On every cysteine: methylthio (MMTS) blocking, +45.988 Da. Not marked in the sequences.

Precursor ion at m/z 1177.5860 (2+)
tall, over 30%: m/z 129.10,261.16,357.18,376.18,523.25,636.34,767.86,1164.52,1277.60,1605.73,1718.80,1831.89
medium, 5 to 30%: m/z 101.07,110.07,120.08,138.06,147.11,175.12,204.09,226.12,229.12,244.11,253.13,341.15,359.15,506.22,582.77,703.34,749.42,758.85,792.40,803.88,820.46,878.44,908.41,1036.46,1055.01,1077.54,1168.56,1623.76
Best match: IDQLEGDHQQIQEALIFDNK
Match probability: 99%
Modified residues: none
Calculated monoisotopic mass: 2353.1550 Da
Intensity explained: 88%
Bond coverage: 16 of 19
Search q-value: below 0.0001
Protein: Alpha-actinin-1 (ACTN1, P05094)
Location: 686-705
Precursor neutral mass: 2353.157 Da
Interpreted peaks:
101.07,imm(Q)
110.07,imm(H)
120.08,imm(F)
129.10,y1-H2O
147.11,y1
229.12,b2
261.16,y2
357.18,b3
359.15,y3-NH3
376.18,y3
506.22,y4-NH3
523.25,y4
582.77,b10^2
636.34,y5
703.34,b12^2
749.42,y6
758.85,b13-H2O^2
767.86,b13^2
792.40,y13^2
820.46,y7
878.44,y15^2
908.41,b8
1036.46,b9
1055.01,y18-NH3^2
1077.54,y9
1164.52,b10
1168.56,precursor-H2O^2
1277.60,b11
1605.73,b14
1718.80,b15
1831.89,b16

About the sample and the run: The sample was sourced from Gallus gallus. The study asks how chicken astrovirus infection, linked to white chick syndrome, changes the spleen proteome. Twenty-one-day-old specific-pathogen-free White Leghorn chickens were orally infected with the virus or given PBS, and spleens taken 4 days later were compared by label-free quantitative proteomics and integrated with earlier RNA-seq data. Sample conditions: strain: specific-pathogen-free White Leghorn; material: spleen; time: 4 days post-infection. Protease used: trypsin. MS/MS acquired on Q Exactive.